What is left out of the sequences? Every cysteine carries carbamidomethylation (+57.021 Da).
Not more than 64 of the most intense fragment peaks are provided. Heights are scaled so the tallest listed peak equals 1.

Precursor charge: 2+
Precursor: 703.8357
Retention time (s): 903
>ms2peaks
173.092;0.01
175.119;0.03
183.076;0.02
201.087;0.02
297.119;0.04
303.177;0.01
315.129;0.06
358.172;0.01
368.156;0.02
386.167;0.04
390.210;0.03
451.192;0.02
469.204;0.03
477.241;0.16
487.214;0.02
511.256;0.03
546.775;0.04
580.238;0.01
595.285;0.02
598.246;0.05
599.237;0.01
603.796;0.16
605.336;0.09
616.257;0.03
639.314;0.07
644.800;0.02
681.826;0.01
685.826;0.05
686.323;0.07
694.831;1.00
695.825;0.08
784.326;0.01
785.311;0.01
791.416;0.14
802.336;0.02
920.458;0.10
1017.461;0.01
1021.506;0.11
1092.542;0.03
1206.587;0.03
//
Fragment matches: 175.12 (y1); 303.18 (y2); 390.21 (y3); 477.24 (y4); 605.34 (y5); 791.42 (y6); 920.46 (y7); 1021.51 (y8); 511.26 (y8(2+)); 1092.54 (y9); 546.78 (y9(2+)); 1206.59 (y10); 603.80 (y10(2+)); 639.31 (y11(2+)); 201.09 (b2); 315.13 (b3); 386.17 (b4); 487.21 (b5); 616.26 (b6); 802.34 (b7); 1017.46 (b9); 595.29 (y10-NH3(2+)); 183.08 (b2-H2O); 297.12 (b3-H2O); 368.16 (b4-H2O); 469.20 (b5-H2O); 598.25 (b6-H2O); 784.33 (b7-H2O); 785.31 (b7-NH3); 173.09 (a2); 358.17 (a4); 694.83 (prec-H2O(2+))
Call: EANATEWKSSQR [0.99]
Intensity explained: 90%
Cleavages seen: 11 of 11
Precursor neutral mass: 1405.657 Da

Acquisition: The sample: run type: standard. Precursor fragmentation: HCD. Source: synthetic peptides.